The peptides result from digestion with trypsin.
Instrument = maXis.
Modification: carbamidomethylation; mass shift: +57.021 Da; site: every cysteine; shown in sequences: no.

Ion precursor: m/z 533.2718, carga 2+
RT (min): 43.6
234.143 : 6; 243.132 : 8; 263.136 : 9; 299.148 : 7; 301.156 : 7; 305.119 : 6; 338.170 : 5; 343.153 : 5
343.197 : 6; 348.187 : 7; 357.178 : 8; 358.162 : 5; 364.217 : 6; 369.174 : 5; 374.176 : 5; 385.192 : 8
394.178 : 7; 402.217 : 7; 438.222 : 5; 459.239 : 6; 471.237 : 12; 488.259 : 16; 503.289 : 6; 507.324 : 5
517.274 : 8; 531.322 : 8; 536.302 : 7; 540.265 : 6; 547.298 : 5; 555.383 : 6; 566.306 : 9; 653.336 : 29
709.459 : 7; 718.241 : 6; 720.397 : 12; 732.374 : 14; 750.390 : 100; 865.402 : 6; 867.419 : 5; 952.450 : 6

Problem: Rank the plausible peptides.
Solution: ISDPSFRPF
Certainty: 0.99

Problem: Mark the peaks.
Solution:
  263.136 y2
  402.217 y3-17
  488.259 internal PSFR
  566.306 y4
  653.336 y5
  732.374 y6-18
  750.390 y6
  952.450 y8

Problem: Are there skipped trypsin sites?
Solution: No, none.

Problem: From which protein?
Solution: RING/FYVE/PHD zinc finger superfamily protein (At1g50620, Q9C6P8), residues 252 to 260 (shared; other genes: 3).